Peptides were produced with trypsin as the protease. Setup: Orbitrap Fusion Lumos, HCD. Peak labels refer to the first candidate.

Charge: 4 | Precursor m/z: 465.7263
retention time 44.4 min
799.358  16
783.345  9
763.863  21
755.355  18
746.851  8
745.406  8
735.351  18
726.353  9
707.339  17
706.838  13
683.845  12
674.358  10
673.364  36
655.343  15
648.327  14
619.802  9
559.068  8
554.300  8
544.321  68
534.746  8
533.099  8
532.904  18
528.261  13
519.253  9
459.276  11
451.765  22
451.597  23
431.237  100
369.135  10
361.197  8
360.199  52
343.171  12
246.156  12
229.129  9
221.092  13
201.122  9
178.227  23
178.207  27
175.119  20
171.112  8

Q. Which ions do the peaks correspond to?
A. 175.119 (y1 +R) | 246.156 (y2 +A) | 360.199 (y3 +N) | 431.237 (y4 +A) | 544.321 (y5 +L) | 673.364 (y6 +E) | 648.327 (y10(2+)) | 683.845 (y11(2+) +A) | 763.863 (y12(2+) +C(+57.02)) | 221.092 (b2 +YG) | 229.129 (y2-NH3) | 343.171 (y3-NH3) | 755.355 (y12-NH3(2+)) | 799.358 (b13-NH3(2+)) | 171.112 (GI internal) | 369.135 (C(+57.02)AH internal)

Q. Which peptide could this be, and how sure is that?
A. YGIC(+57.02)AHENK(+114.04)ELANAR [99%]

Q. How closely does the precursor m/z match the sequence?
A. That is an error of +0.9 ppm, since the calculated m/z is 465.7259.

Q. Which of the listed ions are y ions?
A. y1, y2, y3, y4, y5, y6, y10, y11 and y12.

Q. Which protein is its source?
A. Palmitoyltransferase ZDHHC13 (ZDHHC13, Q8IUH4), residues 25 to 39.